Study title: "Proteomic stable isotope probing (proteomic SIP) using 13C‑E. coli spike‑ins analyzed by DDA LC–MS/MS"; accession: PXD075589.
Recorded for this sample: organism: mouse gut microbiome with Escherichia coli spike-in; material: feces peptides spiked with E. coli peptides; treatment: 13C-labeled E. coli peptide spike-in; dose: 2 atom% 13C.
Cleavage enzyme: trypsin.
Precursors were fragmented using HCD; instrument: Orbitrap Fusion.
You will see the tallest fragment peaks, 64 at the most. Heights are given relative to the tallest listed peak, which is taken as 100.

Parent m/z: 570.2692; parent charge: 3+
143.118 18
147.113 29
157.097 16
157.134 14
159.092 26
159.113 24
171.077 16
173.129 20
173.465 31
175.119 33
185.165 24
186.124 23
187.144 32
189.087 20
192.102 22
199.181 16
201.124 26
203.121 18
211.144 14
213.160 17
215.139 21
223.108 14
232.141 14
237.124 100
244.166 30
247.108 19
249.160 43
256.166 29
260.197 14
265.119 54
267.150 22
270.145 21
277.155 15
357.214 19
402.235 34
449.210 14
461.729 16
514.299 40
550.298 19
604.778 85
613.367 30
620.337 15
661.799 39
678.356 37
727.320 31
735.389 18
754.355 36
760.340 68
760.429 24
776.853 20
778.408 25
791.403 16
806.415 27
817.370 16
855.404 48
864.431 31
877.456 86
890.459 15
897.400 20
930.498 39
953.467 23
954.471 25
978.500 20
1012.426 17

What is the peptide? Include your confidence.
1) GVVMNPVDHPMGGGEGR (confident)

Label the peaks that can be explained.
604.78: y12++
760.34: y8
661.80: y13++
175.12: y1
727.32: y14++
256.17: b3
897.40: y9
776.85: y15++
1012.43: y10
157.10: b2
232.14: y2

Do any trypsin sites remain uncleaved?
Zero.

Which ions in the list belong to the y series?
y1, y2, y8, y9, y10, y12, y13, y14 and y15.

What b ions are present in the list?
b2 and b3.